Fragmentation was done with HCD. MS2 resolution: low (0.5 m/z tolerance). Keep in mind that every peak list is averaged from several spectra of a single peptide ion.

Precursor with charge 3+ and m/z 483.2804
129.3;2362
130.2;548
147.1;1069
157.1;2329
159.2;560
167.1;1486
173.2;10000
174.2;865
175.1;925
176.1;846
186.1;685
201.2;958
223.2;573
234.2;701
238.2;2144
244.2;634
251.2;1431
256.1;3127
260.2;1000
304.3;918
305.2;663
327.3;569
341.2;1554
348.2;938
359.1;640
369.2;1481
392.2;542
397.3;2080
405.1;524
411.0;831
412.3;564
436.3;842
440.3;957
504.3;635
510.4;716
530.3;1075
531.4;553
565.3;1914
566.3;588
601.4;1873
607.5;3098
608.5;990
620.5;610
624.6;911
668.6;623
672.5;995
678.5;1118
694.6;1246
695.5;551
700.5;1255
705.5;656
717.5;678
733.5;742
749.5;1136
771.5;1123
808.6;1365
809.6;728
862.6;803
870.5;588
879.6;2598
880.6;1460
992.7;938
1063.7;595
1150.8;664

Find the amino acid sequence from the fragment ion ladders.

The uncharged mass of the precursor at m/z 483.2804 (3+) is 1446.819 Da.

The y ions, taken from the C-terminus, build up from water plus a proton (19.018):
y1 147.1: +128.1 = K/Q
y2 260.2: +113.1 = L/I
y3 397.3: +137.1 = H
y4 510.4: +113.1 = L/I
y5 607.5: +97.1 = P
y6 694.6: +87.1 = S
y7 808.6: +114.0 = N
y8 879.6: +71.0 = A
y9 992.7: +113.1 = L/I
y10 1063.7: +71.0 = A
y11 1150.8: +87.1 = S
Remaining mass between the last y ion and MH+: 297.0 = a gap that this step does not resolve

Partial sequence: [297.0 Da]SALANSPLHL(K/Q). Leu and Ile weigh the same, so both are written L.

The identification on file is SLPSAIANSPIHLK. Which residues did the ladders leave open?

297.0 Da is SLP, whose residues add up to 297.169.
Whole peptide: calculated 1446.819 Da, measured 1446.819.

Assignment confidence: high
Peaks accounted for: 147.1 is y(1), 173.2 is a(2), 201.2 is b(2), 256.1 is y(4) 2+, 260.2 is y(2), 304.3 is y(5) 2+, 397.3 is y(3), 412.3 is b(9)-H2O 2+, 440.3 is y(8) 2+, 510.4 is y(4), 607.5 is y(5), 608.5 is y(5) 13C, 624.6 is y(12) 2+, 694.6 is y(6), 695.5 is y(6) 13C, 808.6 is y(7), 809.6 is y(7) 13C, 879.6 is y(8), 880.6 is y(8) 13C, 992.7 is y(9), 1063.7 is y(10), 1150.8 is y(11)